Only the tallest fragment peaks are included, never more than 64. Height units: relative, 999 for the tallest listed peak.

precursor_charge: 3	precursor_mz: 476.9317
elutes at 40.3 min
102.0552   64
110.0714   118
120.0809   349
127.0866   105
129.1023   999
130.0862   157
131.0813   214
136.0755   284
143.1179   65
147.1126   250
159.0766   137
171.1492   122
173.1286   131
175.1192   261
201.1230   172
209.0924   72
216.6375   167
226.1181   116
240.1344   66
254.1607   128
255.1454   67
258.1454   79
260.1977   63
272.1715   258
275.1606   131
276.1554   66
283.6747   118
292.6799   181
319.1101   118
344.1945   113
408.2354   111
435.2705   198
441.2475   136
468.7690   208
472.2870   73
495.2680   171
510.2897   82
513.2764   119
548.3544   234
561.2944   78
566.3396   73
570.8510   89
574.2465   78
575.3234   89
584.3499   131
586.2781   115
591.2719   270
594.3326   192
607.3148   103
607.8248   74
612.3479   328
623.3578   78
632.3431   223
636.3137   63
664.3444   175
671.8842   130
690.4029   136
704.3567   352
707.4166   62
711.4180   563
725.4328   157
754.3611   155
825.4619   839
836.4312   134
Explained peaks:
147.1126 → y1 +K
276.1554 → y2 +E
591.2719 → y5 +NNS
704.3567 → y6 +L
513.2764 → b4
612.3479 → b5 +V
725.4328 → b6 +L
129.1023 → y1-H2O
130.0862 → y1-NH3
258.1454 → y2-H2O
574.2465 → y5-NH3
495.2680 → b4-H2O
594.3326 → b5-H2O
707.4166 → b6-H2O
102.0552 → a1
584.3499 → a5
Top candidate: ELRNVLLNNSEK
ID confidence: 99%
Mods: none
Theoretical neutral mass: 1427.7732 Da
Share of listed intensity explained: 31%
Bond coverage: 6 of 11
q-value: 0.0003
Species: Mus musculus
Neutral mass: 1427.773 Da
Stretches of unproven order: E1-N4, N8-S10
Probable co-eluting peptide: KNYIFLR (2+), giving y1 175.1192, y3 435.2705, y4 548.3544, y5 711.4180, y6 825.4619

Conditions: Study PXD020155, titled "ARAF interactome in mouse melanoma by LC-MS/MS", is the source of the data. Origin (species): Mus musculus. The proteins had been digested by trypsin. The mass spectrometer used was Q Exactive HF-X, with HCD as the fragmentation method.